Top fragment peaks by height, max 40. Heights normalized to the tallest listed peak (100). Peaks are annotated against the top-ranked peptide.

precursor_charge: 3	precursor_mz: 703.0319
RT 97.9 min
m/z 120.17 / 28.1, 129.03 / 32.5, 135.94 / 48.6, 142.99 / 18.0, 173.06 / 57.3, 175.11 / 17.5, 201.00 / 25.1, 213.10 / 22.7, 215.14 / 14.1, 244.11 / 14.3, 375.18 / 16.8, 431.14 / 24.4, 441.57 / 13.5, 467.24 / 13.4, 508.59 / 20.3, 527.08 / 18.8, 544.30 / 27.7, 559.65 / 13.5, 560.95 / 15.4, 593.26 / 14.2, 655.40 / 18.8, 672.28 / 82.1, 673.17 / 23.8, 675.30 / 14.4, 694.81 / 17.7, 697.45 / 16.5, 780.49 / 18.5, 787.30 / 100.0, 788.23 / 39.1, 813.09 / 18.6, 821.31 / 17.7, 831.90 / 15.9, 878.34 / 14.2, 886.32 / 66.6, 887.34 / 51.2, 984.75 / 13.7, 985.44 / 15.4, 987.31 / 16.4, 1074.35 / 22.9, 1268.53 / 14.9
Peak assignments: 175.11 is y1; 431.14 is y4; 544.30 is y5; 672.28 is y7; 787.30 is y8; 886.32 is y9; 985.44 is y10; 1268.53 is y13; 201.00 is b2; 173.06 is a2; 673.17 is y7 iso1; 788.23 is y8 iso1
Peptide call: TVFTFVGSPDAVVDGALNAAR, probability 0.90
Modified residues: none
Calculated mass: 2106.0746 Da
Precursor error: -0.3 ppm
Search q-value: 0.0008
Observed mass: 2106.074 Da
Order taken from the database: T1-V2, F3-S8, P9-A11, G15-A16, N18-A20

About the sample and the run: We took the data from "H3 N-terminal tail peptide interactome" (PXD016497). Source organism: Xenopus laevis. Sample details: material: egg extract; extract: biotinylated H3.3 N-terminal tail peptide pull-down, streptavidin beads. Proteolysis: trypsin. Mass spectrometer: Orbitrap Fusion. Fragmentation method: HCD. MS2 resolution: low (0.5 m/z tolerance).